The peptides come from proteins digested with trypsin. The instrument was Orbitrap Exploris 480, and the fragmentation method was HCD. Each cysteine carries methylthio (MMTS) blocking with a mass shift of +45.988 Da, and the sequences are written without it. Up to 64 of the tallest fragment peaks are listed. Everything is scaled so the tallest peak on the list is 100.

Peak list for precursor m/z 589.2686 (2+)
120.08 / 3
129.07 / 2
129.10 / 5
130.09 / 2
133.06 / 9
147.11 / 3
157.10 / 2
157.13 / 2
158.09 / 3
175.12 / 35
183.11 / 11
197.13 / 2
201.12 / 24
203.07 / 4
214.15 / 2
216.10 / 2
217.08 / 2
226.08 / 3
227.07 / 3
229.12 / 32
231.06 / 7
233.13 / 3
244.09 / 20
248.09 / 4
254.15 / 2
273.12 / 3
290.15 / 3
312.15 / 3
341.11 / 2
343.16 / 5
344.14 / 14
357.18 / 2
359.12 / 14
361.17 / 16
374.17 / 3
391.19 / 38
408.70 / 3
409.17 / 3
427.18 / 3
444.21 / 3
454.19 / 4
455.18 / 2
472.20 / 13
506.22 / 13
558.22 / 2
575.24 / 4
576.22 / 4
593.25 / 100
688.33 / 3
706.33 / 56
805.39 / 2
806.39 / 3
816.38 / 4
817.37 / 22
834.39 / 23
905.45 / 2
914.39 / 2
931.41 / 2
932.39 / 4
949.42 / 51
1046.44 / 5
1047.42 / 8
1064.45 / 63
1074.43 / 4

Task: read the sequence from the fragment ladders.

The uncharged mass of the precursor at m/z 589.2686 (2+) is 1176.523 Da.

y ladder from the C-terminus, baseline water + proton = 19.018:
y1 175.12: +156.10 = R
y2 290.15: +115.03 = D
y3 391.19: +101.04 = T
y4 506.22: +115.03 = D
y5 593.25: +87.03 = S
y6 706.33: +113.08 = L/I
y7 834.39: +128.06 = Q
y8 949.42: +115.03 = D
y9 1064.45: +115.03 = D
Final y -> MH+: 113.08 = L/I

In the b series, reading runs from the N-terminus and begins at a proton (1.007):
b2 229.12: +228.11 = a gap consistent with D + L/I, or E + V, or M + P
b3 344.14: +115.02 = D
b4 472.20: +128.06 = Q

The spectrum matches IDDQISDTDR, whose calculated mass is 1176.526 Da. The steps do not tell L from I, so the letters chosen there are not shown by the ladders.

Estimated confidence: near certain, 99%
Identified fragments: 175.12 y1, 290.15 y2, 391.19 y3, 506.22 y4, 593.25 y5, 706.33 y6, 834.39 y7, 949.42 y8, 1064.45 y9, 229.12 b2, 344.14 b3, 472.20 b4, 158.09 y1-NH3, 273.12 y2-NH3, 374.17 y3-NH3, 575.24 y5-H2O, 576.22 y5-NH3, 688.33 y6-H2O, 816.38 y7-H2O, 817.37 y7-NH3, 408.70 y7-H2O++, 931.41 y8-H2O, 932.39 y8-NH3, 1046.44 y9-H2O, 1047.42 y9-NH3, 454.19 b4-H2O, 455.18 b4-NH3, 201.12 a2, 444.21 a4, 203.07 int SD, 216.10 int DQ-CO, 217.08 int DT, 231.06 int DD, 244.09 int DQ, 357.18 int DQI, 359.12 int DDQ